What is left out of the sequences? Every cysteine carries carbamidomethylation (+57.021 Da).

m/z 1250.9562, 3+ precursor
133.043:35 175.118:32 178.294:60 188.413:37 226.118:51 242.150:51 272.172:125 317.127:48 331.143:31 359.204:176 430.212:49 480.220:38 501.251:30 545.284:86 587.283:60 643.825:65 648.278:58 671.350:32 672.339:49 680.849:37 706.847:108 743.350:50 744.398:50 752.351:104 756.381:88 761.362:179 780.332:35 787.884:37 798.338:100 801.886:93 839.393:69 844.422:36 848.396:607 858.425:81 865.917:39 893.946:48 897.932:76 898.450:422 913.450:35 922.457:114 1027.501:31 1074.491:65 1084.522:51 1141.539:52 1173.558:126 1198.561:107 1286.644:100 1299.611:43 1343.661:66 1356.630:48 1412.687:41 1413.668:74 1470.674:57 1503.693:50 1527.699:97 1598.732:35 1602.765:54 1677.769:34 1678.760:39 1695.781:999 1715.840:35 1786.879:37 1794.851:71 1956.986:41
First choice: SEFFHLPSEVLGCVLAGLVPAGGGGTGGGEPQQWSPR - 0.90
Modifications: only the fixed ones
Mass error: +5.5 ppm
Intensity explained: 84%
Bonds covered: 27 of 36
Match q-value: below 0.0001
Protein match: Tudor domain-containing protein 6 (Tdrd6, P61407)
Observed mass: 3749.847 Da
Stretches of unproven order: S1-H5, P7-E9, P31-Q33
Ion assignments:
133.043 35 imm C(cam)
175.118 32 y1
178.294 60 ?
188.413 37 ?
226.118 51 int. PQ
242.150 51 int. LAG
272.172 125 y2
317.127 48 int. GCV
331.143 31 int. LGC
359.204 176 y3
430.212 49 int. VLGC
480.220 38 ?
501.251 30 ?
545.284 86 y4
587.283 60 b10^2+
643.825 65 b11^2+
648.278 58 b5
671.350 32 ?
672.339 49 b12^2+
680.849 37 ?
706.847 108 ?
743.350 50 b6-H2O
744.398 50 ?
752.351 104 b13^2+
756.381 88 ?
761.362 179 b6
780.332 35 ?
787.884 37 ?
798.338 100 ?
801.886 93 b14^2+
839.393 69 y18-H2O^2+
844.422 36 ?
848.396 607 y18^2+
858.425 81 ?
865.917 39 ?
893.946 48 b16^2+
897.932 76 y19^2+
898.450 422 y7
913.450 35 b17-H2O^2+
922.457 114 b17^2+
1027.501 31 y8
1074.491 65 b9
1084.522 51 y9
1141.539 52 y10
1173.558 126 b10
1198.561 107 y11
1286.644 100 b11
1299.611 43 y12
1343.661 66 b12
1356.630 48 y13
1412.687 41 ?
1413.668 74 ?
1470.674 57 y15
1503.693 50 b13
1527.699 97 y16
1598.732 35 y17
1602.765 54 b14
1677.769 34 y18-H2O
1678.760 39 y18-NH3
1695.781 999 y18
1715.840 35 b15
1786.879 37 b16
1794.851 71 y19
1956.986 41 b18

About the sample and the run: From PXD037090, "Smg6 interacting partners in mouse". The sample comes from Mus musculus. The sample: material: chromatoid body from testis; genotype: control (Smg6 floxed, Ngn3-Cre negative); extract: DDX4 immunoprecipitation (chromatoid body isolation). Protease used: trypsin. The spectra come from LTQ Orbitrap Elite, and fragmentation was by HCD.